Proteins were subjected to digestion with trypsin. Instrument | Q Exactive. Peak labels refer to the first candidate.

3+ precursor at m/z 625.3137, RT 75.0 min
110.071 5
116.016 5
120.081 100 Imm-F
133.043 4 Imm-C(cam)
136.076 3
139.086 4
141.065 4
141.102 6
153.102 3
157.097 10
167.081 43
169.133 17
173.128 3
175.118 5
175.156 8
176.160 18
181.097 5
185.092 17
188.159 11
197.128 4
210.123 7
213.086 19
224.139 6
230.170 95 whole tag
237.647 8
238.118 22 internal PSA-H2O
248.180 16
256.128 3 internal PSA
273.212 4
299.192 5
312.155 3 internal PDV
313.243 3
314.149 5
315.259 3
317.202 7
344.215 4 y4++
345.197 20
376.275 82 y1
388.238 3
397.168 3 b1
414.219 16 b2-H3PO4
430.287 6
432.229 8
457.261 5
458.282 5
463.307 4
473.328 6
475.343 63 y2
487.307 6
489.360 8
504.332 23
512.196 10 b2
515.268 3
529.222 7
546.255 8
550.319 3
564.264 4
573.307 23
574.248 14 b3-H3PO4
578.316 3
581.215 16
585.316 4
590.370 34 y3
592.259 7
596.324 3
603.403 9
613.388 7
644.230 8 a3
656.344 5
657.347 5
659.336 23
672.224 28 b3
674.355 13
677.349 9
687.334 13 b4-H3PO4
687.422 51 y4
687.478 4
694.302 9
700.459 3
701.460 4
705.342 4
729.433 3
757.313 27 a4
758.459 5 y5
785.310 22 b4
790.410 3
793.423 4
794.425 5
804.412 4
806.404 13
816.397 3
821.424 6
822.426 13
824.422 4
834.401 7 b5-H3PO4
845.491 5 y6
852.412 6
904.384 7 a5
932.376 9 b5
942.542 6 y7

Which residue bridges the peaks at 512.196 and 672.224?
The observed gap, 160.028, agrees with the residue mass of cysteine (C) with carbamidomethylation, 160.031.

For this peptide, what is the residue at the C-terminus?
It is lysine (K).

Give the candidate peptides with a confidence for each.
- (tmt)-S(ph)DC(cam)IFPSAPDVK(tmt) - 99%